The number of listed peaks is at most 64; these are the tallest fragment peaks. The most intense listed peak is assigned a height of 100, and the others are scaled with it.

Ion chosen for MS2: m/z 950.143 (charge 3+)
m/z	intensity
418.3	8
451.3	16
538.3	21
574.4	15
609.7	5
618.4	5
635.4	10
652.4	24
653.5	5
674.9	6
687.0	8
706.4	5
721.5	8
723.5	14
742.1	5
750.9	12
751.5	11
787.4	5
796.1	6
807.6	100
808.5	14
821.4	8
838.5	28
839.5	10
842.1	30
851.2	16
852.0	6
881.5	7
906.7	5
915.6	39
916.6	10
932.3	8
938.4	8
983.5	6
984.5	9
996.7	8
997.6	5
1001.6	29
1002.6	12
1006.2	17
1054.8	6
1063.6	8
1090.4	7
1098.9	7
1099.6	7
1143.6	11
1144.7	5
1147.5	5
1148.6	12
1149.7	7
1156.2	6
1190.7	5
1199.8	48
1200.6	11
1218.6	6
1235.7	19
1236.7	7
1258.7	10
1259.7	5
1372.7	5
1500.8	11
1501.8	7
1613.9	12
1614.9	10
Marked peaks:
- 418.3: b1
- 451.3: y1
- 538.3: y2
- 574.4: b3
- 618.4: y8^2
- 635.4: y3-NH3
- 652.4: y3
- 653.5: y3 M+1
- 674.9: y9^2
- 687.0: b10^2
- 706.4: y4-NH3
- 721.5: b4
- 723.5: y4
- 750.9: b11^2
- 796.1: y12^2
- 807.6: b12^2
- 821.4: y5-NH3
- 838.5: y5
- 839.5: y5 M+1
- 842.1: b13-H2O^2
- 851.2: b13^2
- 881.5: b5
- 915.6: b14-H2O^2
- 983.5: y6-H2O
- 984.5: y15^2 or y6-NH3
- 996.7: b6
- 997.6: b6 M+1
- 1001.6: y6
- 1002.6: y6 M+1
- 1006.2: b15^2
- 1063.6: b16^2
- 1143.6: b7
- 1144.7: b7 M+1
- 1148.6: y7
- 1149.7: y7 M+1
- 1156.2: b18^2
- 1190.7: b19-H2O^2
- 1199.8: b19^2
- 1218.6: y8-NH3
- 1235.7: y8
- 1236.7: y8 M+1
- 1258.7: b8
- 1259.7: b8 M+1
- 1372.7: b10
- 1500.8: b11
- 1501.8: b11 M+1
- 1613.9: b12
- 1614.9: b12 M+1
Sequences that fit:
1) [+304.2071]-IGVFC[+57.0215]DFDGGQLSFYDANSK[+304.2071], very high
Modified residues: a TMTpro tag on the N-terminus, carbamidomethylation on C5 and a TMTpro tag on K20 | Cleavages seen: 17 of 19 | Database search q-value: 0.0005 | Source protein: FSD1-like protein (FSD1L, Q9BXM9) | Organism: Homo sapiens | Neutral mass: 2847.407 Da | Order not shown by the fragments: G2-V3

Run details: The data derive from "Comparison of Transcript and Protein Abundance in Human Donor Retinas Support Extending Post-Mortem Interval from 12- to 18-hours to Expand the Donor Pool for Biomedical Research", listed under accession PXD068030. The sample derives from Homo sapiens. For digestion, trypsin was used. Run on Orbitrap Eclipse, fragmented with CID. Fragment tolerance: 0.5 m/z.